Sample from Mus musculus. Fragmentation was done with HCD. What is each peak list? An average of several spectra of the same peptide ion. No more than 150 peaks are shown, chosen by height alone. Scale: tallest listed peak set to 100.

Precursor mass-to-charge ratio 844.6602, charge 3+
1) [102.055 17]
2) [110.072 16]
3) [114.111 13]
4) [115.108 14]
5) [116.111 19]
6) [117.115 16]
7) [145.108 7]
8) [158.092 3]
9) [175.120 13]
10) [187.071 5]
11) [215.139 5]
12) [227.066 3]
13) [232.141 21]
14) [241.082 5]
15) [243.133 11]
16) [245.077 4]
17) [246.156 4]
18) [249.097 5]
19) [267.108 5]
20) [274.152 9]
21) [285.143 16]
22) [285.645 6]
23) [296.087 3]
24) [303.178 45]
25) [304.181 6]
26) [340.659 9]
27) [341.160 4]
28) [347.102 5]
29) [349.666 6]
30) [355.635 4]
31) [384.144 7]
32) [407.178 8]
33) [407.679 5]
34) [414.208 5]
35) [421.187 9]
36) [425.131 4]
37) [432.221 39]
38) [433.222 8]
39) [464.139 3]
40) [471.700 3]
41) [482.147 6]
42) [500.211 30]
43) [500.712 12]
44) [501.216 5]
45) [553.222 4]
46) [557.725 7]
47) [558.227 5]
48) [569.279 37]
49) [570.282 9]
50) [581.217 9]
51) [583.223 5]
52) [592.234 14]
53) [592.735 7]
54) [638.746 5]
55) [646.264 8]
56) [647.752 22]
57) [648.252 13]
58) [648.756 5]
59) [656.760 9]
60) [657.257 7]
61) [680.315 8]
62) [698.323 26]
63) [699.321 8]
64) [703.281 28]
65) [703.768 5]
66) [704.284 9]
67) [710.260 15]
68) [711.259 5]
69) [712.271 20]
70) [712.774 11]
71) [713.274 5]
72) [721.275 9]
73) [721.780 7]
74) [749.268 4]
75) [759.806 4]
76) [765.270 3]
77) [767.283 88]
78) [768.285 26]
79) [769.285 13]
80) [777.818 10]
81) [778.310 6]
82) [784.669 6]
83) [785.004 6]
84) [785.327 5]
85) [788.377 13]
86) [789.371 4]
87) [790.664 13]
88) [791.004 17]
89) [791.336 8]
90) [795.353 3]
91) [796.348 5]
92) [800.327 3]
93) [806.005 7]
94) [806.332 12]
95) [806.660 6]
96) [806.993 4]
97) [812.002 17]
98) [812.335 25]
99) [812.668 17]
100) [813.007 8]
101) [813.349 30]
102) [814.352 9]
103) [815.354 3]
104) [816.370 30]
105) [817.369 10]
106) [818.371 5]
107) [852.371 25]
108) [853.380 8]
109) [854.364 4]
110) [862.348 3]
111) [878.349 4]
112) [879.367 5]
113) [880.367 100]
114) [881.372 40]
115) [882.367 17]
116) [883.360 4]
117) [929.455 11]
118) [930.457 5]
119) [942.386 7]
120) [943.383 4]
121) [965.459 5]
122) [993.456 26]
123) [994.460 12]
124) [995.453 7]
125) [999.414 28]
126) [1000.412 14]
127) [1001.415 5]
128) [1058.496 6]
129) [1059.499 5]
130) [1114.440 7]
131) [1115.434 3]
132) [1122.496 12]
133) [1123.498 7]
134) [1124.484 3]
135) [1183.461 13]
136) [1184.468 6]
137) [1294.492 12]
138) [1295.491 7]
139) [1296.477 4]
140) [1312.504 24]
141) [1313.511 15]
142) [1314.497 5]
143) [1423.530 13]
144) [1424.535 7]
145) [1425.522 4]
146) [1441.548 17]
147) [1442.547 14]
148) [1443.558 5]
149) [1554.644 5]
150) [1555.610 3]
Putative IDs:
  [iTRAQ4plex]-EM[Oxidation]C[Carbamidomethyl]EGLLEES[Phospho]DGEDEHEAGR (prob. 0.99)
Modifications: an iTRAQ 4-plex tag on the N-terminus, oxidation on M2, carbamidomethylation on C3 and phosphorylation on S10 | Monoisotopic mass: 2530.9587 Da | Share of listed intensity explained: 82% | From protein: Ribosome biogenesis protein NOP53 (Nop53, Q8BK35)
Explained peaks: 880.367 -> b6 | 767.283 -> b5 | 303.178 -> y3 | 881.372 -> b6 M+1 | 432.221 -> y4 | 569.279 -> y5 | 500.211 -> y9^2+ | 816.370 -> b6-CH4SO | 813.349 -> y7 | 703.281 -> b5-CH4SO | 999.414 -> y9 | 698.323 -> y6 | 768.285 -> b5 M+1 | 993.456 -> b7 | 812.335 -> precursor-H3PO4^3+ M+1 | 852.371 -> a6 | 1312.504 -> y12-H3PO4 | 232.141 -> y2 | 116.111 -> reporter ion | 102.055 -> immonium E | 1441.548 -> y13-H3PO4 | 812.668 -> precursor-H3PO4^3+ M+2 | 882.367 -> b6 M+2 | 812.002 -> precursor-H3PO4^3+ | 110.072 -> immonium H | 285.143 -> y5^2+ | 117.115 -> reporter ion | 1313.511 -> y12-H3PO4 M+1 | 710.260 -> b4 | 592.234 -> y11-H3PO4^2+ | 1000.412 -> y9 M+1 | 1442.547 -> y13-H3PO4 M+1 | 115.108 -> reporter ion | 769.285 -> b5 M+2 | 114.111 -> reporter ion | 175.120 -> y1 | 1183.461 -> y11-H3PO4 | 500.712 -> y9^2+ M+1 | 994.460 -> b7 M+1 | 1122.496 -> b8 | 929.455 -> b7-CH4SO | 243.133 -> LE internal | 817.369 -> b6-CH4SO M+1 | 777.818 -> y14-H3PO4^2+ | 704.284 -> b5-CH4SO M+1 | 721.275 -> y13-H3PO4^2+ | 274.152 -> b1 | 570.282 -> y5 M+1 | 581.217 -> b3 | 421.187 -> b2 | 656.760 -> y12-H3PO4^2+ | 814.352 -> y7 M+1 | 340.659 -> y6-H2O^2+ | 407.178 -> y7^2+ | 853.380 -> a6 M+1 | 433.222 -> y4 M+1 | 646.264 -> b4-CH4SO | 680.315 -> y6-H2O | 813.007 -> precursor-H3PO4^3+ M+3 | 699.321 -> y6 M+1 | 145.108 -> tag ion | 995.453 -> b7 M+2 | 657.257 -> y12-H3PO4^2+ M+1 | 942.386 -> y8 | 592.735 -> y11-H3PO4^2+ M+1 | 1114.440 -> y10 | 557.725 -> y10^2+ | 1123.498 -> b8 M+1 | 721.780 -> y13-H3PO4^2+ M+1 | 1184.468 -> y11-H3PO4 M+1 | 778.310 -> y14-H3PO4^2+ M+1 | 304.181 -> y3 M+1 | 349.666 -> y6^2+ | 1058.496 -> b8-CH4SO | 285.645 -> y5^2+ M+1 | 1001.415 -> y9 M+2 | 267.108 -> EH internal | 1554.644 -> y14-H3PO4 | 711.259 -> b4 M+1 | 558.227 -> y10^2+ M+1 | 1443.558 -> y13-H3PO4 M+2 | 407.679 -> y7^2+ M+1 | 818.371 -> b6-CH4SO M+2 | 965.459 -> a7 | 1314.497 -> y12-H3PO4 M+2 | 249.097 -> EH-H2O internal | 501.216 -> y9^2+ M+2 | 1059.499 -> b8-CH4SO M+1 | 187.071 -> EG internal | 930.457 -> b7-CH4SO M+1 | 215.139 -> LE-CO internal | 414.208 -> y4-H2O | 347.102 -> C[Carbamidomethyl]EG internal | 749.268 -> b5-H2O | 245.077 -> ED internal | 246.156 -> a1 | 883.360 -> b6 M+3 | 553.222 -> a3 | 341.160 -> y6-H2O^2+ M+1 | 943.383 -> y8 M+1 | 158.092 -> y1-NH3 | 471.700 -> y8^2+ | 815.354 -> y7 M+2 | 227.066 -> ED-H2O internal | 1124.484 -> b8 M+2 | 1115.434 -> y10 M+1